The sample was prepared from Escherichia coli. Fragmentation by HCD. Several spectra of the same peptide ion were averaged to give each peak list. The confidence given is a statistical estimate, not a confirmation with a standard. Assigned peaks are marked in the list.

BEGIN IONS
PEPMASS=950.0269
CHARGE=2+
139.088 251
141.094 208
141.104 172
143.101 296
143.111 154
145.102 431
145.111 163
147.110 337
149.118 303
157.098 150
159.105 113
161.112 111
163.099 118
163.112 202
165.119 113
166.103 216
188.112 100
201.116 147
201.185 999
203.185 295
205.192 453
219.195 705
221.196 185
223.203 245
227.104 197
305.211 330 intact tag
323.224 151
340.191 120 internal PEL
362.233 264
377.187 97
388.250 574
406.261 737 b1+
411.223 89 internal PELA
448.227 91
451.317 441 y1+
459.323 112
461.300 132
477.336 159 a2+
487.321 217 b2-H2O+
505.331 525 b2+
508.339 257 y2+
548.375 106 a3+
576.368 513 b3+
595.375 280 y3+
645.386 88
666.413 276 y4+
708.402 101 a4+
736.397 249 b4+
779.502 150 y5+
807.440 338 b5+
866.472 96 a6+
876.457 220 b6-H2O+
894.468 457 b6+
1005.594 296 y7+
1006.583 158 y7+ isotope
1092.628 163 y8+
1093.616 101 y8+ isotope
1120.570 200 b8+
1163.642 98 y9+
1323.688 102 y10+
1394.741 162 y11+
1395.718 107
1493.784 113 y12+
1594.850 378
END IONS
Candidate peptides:
  [iTRAQ8plex]-TVAC[Carbamidomethyl]ASPELASGK[iTRAQ8plex]: 0.99
Chemical formula: C67[13C]14H139N21[15N]2O26S
Monoisotopic mass: 1898.0393 Da
Share of listed intensity explained: 45%
Bonds covered: 11 of 12
Protein: Ribonuclease E (rne, P21513)
Species: Escherichia coli